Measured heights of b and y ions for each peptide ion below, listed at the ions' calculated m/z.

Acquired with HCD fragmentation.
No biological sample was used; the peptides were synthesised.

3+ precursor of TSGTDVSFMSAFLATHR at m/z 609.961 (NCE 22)
175.119 (10) <y1>
189.087 (277) <b2>
246.108 (16) <b3>
347.156 (18) <b4>
372.711 (9) <y6++>
413.226 (16) <y3>
462.183 (12) <b5>
484.263 (56) <y4>
517.266 (69) <y9++>
561.251 (15) <b6>
590.800 (37) <y10++>
597.347 (45) <y5>
634.316 (182) <y11++>
683.850 (94) <y12++>
741.364 (194) <y13++>
744.415 (41) <y6>
791.888 (150) <y14++>
815.452 (28) <y7>
820.398 (999) <y15++>
863.914 (214) <y16++>
902.484 (42) <y8>
1033.525 (32) <y9>
1267.625 (11) <y11>

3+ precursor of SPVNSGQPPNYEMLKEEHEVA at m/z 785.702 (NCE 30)
185.092 (275) <b2>
189.123 (77) <y2>
284.160 (211) <b3>
398.203 (186) <b4>
455.225 (74) <y4>
477.748 (50) <y8++>
485.235 (88) <b5>
542.257 (55) <b6>
543.268 (53) <y9++>
670.315 (300) <b7>
841.405 (99) <y7>
843.396 (999) <y14++>
954.489 (94) <y8>
978.464 (76) <b10>
979.452 (96) <y17++>
1036.473 (120) <y18++>
1085.530 (90) <y9>

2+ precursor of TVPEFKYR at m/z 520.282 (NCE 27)
175.119 (5) <y1>
201.123 (80) <b2>
298.176 (1) <b3>
307.176 (2) <y4++>
338.182 (6) <y2>
371.698 (4) <y5++>
420.224 (999) <y6++>
466.277 (8) <y3>
469.758 (9) <y7++>
613.346 (53) <y4>
742.388 (21) <y5>
839.441 (261) <y6>
865.445 (1) <b7>

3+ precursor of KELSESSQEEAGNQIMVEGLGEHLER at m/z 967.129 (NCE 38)
175.119 (608) <y1>
258.145 (97) <b2>
304.162 (136) <y2>
371.229 (217) <b3>
417.246 (131) <y3>
455.741 (78) <y8++>
458.261 (82) <b4>
554.305 (575) <y4>
574.259 (96) <b10++>
587.304 (232) <b5>
674.336 (113) <b6>
740.369 (492) <y6>
759.339 (175) <b14++>
761.368 (199) <b7>
853.453 (173) <y7>
889.426 (208) <b8>
910.474 (999) <y8>
1018.469 (232) <b9>
1039.517 (816) <y9>
1138.585 (693) <y10>
1147.511 (180) <b10>
1218.548 (125) <b11>
1269.626 (718) <y11>
1382.710 (235) <y12>
1389.613 (91) <b13>

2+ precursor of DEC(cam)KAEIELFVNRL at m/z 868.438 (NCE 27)
132.102 (41) <y1>
245.077 (205) <b2>
288.203 (60) <y2>
402.246 (302) <y3>
405.107 (493) <b3>
501.314 (264) <y4>
533.202 (155) <b4>
604.240 (438) <b5>
648.383 (455) <y5>
666.388 (334) <y11++>
733.282 (393) <b6>
746.403 (836) <y12++>
761.467 (413) <y6>
802.891 (198) <b13++>
810.924 (290) <y13++>
846.366 (254) <b7>
890.509 (771) <y7>
975.409 (106) <b8>
1003.594 (558) <y8>
1088.493 (77) <b9>
1132.636 (698) <y9>
1203.673 (999) <y10>
1235.561 (52) <b10>
1331.768 (122) <y11>
1334.630 (37) <b11>

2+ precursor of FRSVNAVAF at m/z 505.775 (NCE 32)
166.086 (855) <y1>
237.123 (492) <y2>
302.664 (38) <b5++>
304.177 (19) <b2>
336.192 (5) <y3>
338.182 (93) <b6++>
387.716 (24) <b7++>
391.209 (15) <b3>
490.277 (19) <b4>
604.320 (156) <b5>
675.357 (999) <b6>
774.426 (842) <b7>
845.463 (420) <b8>

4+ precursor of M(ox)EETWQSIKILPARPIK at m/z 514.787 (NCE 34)
147.113 (110) <y1>
277.085 (76) <b2>
341.224 (243) <y6++>
345.906 (15) <y9+++>
357.250 (35) <y3>
383.601 (17) <y10+++>
397.766 (52) <y7++>
406.128 (62) <b3>
412.611 (49) <y11+++>
454.308 (28) <y8++>
455.298 (32) <y12+++>
507.176 (33) <b4>
513.351 (17) <y4>
517.324 (52) <y13+++>
518.355 (130) <y9++>
551.007 (36) <y14+++>
574.898 (27) <y10++>
584.388 (62) <y5>
618.414 (139) <y11++>
681.441 (999) <y6>
682.443 (510) <y12++>
775.482 (86) <y13++>
794.525 (238) <y7>
826.006 (42) <y14++>
907.609 (139) <y8>
1035.704 (35) <y9>
1235.820 (14) <y11>

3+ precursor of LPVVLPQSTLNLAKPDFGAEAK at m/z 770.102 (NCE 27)
147.113 (15) <y1>
211.144 (146) <b2>
218.150 (56) <y2>
310.213 (162) <b3>
347.193 (10) <y3>
409.281 (371) <b4>
417.703 (5) <y8++>
418.230 (2) <y4>
475.251 (13) <y5>
481.751 (12) <y9++>
517.269 (5) <y10++>
522.365 (169) <b5>
573.811 (4) <y11++>
619.418 (3) <b6>
622.320 (62) <y6>
630.833 (9) <y12++>
687.375 (6) <y13++>
737.899 (9) <y14++>
747.476 (4) <b7>
781.415 (33) <y15++>
834.399 (185) <y8>
843.993 (7) <b16++>
845.444 (24) <y16++>
893.970 (999) <y17++>
917.527 (5) <b17++>
935.556 (7) <b9>
950.512 (286) <y18++>
962.494 (47) <y9>
981.557 (3) <b19++>
1000.047 (190) <y19++>
1033.531 (54) <y10>
1046.078 (7) <b20++>
1048.640 (5) <b10>
1049.581 (112) <y20++>
1081.596 (2) <b21++>
1098.107 (25) <y21++>
1146.615 (17) <y11>
1162.683 (16) <b11>
1260.658 (31) <y12>
1275.767 (3) <b12>
1346.804 (10) <b13>
1373.742 (9) <y13>
1474.790 (5) <y14>
1561.822 (12) <y15>
1689.881 (2) <y16>
1786.933 (4) <y17>

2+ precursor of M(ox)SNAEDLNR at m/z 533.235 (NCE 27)
175.119 (280) <y1>
235.075 (658) <b2>
289.162 (216) <y2>
349.118 (266) <b3>
402.246 (279) <y3>
420.155 (233) <b4>
517.273 (708) <y4>
646.315 (884) <y5>
717.353 (881) <y6>
831.396 (999) <y7>
918.428 (463) <y8>

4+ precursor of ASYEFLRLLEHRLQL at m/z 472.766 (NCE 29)
132.102 (209) <y1>
159.076 (208) <b2>
260.160 (44) <y2>
333.706 (44) <y5++>
398.227 (59) <y6++>
479.961 (116) <y11+++>
522.975 (133) <y12+++>
577.330 (625) <y13+++>
589.362 (84) <y9++>
606.340 (328) <y14+++>
645.904 (249) <y10++>
666.405 (109) <y5>
719.438 (881) <y11++>
783.959 (999) <y12++>
795.447 (69) <y6>
865.491 (47) <y13++>

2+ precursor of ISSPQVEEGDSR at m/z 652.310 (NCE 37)
175.119 (89) <y1>
201.123 (80) <b2>
262.151 (856) <y2>
288.155 (10) <b3>
377.178 (35) <y3>
434.199 (305) <y4>
460.209 (21) <y8++>
508.736 (392) <y9++>
513.267 (16) <b5>
552.252 (29) <y10++>
563.242 (332) <y5>
692.285 (678) <y6>
791.353 (999) <y7>
919.412 (315) <y8>
1016.464 (528) <y9>
1103.496 (178) <y10>
1190.528 (242) <y11>

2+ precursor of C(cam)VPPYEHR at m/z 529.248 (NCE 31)
175.119 (53) <y1>
260.106 (127) <b2>
312.178 (80) <y2>
351.172 (148) <y5++>
399.698 (999) <y6++>
604.284 (45) <y4>
701.337 (257) <y5>
798.389 (898) <y6>

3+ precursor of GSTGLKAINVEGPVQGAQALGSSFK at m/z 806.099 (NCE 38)
145.061 (61) <b2>
147.113 (385) <y1>
294.181 (377) <y2>
303.130 (65) <b4>
381.213 (319) <y3>
416.214 (244) <b5>
421.740 (121) <b9++>
468.245 (312) <y4>
471.274 (67) <b10++>
525.267 (999) <y5>
544.309 (148) <b6>
547.285 (74) <y11++>
615.346 (418) <b7>
638.351 (577) <y6>
645.346 (80) <y13++>
709.388 (558) <y7>
728.430 (339) <b8>
754.907 (65) <b16++>
837.446 (236) <y8>
842.473 (488) <b9>
908.484 (211) <y9>
941.541 (249) <b10>
965.505 (999) <y10>
1070.584 (100) <b11>
1093.564 (340) <y11>
1127.605 (340) <b12>
1192.632 (120) <y12>
1289.685 (77) <y13>
1346.706 (103) <y14>